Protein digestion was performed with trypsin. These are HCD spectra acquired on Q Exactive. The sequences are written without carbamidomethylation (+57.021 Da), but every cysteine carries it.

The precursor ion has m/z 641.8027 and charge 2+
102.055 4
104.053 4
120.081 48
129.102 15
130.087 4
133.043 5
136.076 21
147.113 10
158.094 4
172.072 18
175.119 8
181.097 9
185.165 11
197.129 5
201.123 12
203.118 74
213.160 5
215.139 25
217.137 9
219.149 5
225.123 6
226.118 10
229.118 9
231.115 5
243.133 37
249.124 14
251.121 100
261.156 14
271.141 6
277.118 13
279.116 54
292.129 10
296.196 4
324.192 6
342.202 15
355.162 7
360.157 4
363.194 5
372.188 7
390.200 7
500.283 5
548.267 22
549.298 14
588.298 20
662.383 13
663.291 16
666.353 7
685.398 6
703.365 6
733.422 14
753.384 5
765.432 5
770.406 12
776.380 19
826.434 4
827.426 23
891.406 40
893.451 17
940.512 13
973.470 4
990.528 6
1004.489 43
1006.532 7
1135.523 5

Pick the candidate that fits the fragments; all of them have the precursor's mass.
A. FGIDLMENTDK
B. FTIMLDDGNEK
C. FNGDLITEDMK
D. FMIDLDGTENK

Chosen: D (FMIDLDGTENK). b and y ions matched in the spectrum: 3 for A, 4 for B, 2 for C and 10 for D.

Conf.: confident
Fragment ions: imm(E) = 102.055 | imm(M) = 104.053 | imm(F) = 120.081 | y1-H2O = 129.102 | y1-NH3 = 130.087 | y1 = 147.113 | internal-ID-CO = 201.123 | internal-ID = 229.118 | a2 = 251.121 | y2 = 261.156 | b2 = 279.116 | internal-IDL = 342.202 | internal-MID = 360.157 | y3-H2O = 372.188 | y3 = 390.200 | y5 = 548.267 | y6 = 663.291 | y7 = 776.380 | y8 = 891.406 | y9 = 1004.489 | y10 = 1135.523